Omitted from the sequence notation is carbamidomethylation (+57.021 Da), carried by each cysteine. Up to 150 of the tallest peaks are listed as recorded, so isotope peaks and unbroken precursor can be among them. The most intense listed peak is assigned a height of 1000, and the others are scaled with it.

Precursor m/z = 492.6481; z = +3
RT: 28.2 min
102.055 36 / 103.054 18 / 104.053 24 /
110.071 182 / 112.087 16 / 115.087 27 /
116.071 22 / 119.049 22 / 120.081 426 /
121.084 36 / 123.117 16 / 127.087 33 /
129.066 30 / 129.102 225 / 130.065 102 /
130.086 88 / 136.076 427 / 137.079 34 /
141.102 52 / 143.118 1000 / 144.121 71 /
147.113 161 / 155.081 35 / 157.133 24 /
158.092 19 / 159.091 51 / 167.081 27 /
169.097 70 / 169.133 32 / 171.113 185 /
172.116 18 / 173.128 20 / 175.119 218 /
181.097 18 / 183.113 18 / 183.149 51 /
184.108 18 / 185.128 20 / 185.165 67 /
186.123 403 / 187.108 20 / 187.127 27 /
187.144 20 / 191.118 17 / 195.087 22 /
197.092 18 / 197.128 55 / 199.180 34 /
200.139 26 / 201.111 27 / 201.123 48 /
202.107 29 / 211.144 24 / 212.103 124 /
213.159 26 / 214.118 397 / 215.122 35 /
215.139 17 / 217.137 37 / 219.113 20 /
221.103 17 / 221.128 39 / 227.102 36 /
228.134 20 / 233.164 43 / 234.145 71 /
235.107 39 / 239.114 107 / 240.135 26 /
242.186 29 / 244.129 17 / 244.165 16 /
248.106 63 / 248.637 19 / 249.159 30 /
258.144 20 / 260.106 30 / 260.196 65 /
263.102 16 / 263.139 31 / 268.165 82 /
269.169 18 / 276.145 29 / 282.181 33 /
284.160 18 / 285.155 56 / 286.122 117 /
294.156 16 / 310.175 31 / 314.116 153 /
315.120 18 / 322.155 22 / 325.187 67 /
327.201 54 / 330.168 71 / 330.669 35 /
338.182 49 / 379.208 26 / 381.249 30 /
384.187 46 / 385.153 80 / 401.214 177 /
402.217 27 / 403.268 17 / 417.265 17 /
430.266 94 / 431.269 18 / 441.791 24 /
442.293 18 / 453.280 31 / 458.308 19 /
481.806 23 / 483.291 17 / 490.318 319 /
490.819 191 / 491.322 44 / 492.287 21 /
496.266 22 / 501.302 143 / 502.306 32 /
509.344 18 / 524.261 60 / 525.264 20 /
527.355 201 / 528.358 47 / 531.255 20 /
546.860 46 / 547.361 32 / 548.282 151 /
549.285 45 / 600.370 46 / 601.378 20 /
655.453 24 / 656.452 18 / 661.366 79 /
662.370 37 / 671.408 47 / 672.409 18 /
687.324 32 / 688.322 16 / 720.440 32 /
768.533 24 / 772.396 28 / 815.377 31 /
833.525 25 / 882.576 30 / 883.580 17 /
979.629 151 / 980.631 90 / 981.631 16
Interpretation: GINVIPNLKPGILK
Posterior probability: 99%
Mods: none | Formula: C69H122N18O17 | Calculated monoisotopic mass: 1474.9235 Da | Precursor mass error: -0.7 ppm | Matched intensity: 36% | Bond coverage: 11 of 13 | Precursor neutral mass: 1474.922 Da | Order not shown by the fragments: G1-I2, P10-G11
Assigned peaks:
- y1-H2O, 129.102
- y1-NH3, 130.086
- a2, 143.118
- a2 M+1, 144.121
- y1, 147.113
- b2, 171.113
- b2 M+1, 172.116
- y3(2+), 187.144
- y2-H2O, 242.186
- y2, 260.196
- int. PGI, 268.165
- int. PGI M+1, 269.169
- b3, 285.155
- int. IPN, 325.187
- int. INV, 327.201
- int. PGIL, 381.249
- y8(2+), 441.791
- y8(2+) M+1, 442.293
- int. PNLK, 453.280
- y9-NH3(2+), 481.806
- y9(2+), 490.318
- y9(2+) M+1, 490.819
- y9(2+) M+2, 491.322
- y5, 527.355
- y5 M+1, 528.358
- y10(2+), 546.860
- y10(2+) M+1, 547.361
- y6, 655.453
- y6 M+1, 656.452
- y7, 768.533
- y8, 882.576
- y8 M+1, 883.580
- y9, 979.629
- y9 M+1, 980.631
- y9 M+2, 981.631

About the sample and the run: Protein digestion was performed with trypsin. Measured on Q Exactive (HCD).